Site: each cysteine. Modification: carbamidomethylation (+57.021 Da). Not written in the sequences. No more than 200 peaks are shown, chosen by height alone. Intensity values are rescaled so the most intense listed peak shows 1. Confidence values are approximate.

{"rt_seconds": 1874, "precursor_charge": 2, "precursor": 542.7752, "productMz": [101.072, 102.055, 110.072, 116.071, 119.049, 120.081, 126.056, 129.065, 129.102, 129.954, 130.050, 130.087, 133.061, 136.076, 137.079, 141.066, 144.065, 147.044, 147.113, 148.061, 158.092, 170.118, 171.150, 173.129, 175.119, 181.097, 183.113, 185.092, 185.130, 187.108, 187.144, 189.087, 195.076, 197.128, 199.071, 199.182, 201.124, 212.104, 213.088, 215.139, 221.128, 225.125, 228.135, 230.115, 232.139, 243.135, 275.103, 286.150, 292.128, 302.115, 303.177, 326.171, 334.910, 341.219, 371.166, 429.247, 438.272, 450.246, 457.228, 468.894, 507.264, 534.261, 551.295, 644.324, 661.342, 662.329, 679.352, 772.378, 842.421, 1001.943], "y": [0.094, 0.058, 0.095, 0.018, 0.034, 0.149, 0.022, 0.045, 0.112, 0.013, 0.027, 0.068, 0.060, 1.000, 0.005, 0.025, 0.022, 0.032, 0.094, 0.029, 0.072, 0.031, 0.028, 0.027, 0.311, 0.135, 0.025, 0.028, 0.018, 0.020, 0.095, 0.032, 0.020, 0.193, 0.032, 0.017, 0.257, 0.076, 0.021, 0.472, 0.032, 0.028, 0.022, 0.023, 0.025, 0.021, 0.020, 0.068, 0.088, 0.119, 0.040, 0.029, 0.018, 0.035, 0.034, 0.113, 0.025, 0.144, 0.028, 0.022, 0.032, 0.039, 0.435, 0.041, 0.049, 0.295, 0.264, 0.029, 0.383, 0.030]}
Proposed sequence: ELYQTFQR
Match probability: 50%
Close rivals: EIYQTFQR (confidence 50%)
The sequence fits with Ile and with Leu.
Marked peaks (best match):
y1 175.119
y2 303.177
y3 450.246
y4 551.295
y5 679.352
y6 842.421
b2 243.135
b4 534.261
y1-17 158.092
y2-17 286.150
y5-18 661.342
y5-17 662.329
b2-18 225.125
a1 102.055
a2 215.139
internal QT-18 212.104
internal QT 230.115
internal YQ 292.128
imm Q 101.072
imm F 120.081
imm Y 136.076
imm Y 13C 137.079

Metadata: The sample originates from Mus musculus. The enzyme used for digestion was trypsin. These spectra were measured on Q Exactive HF.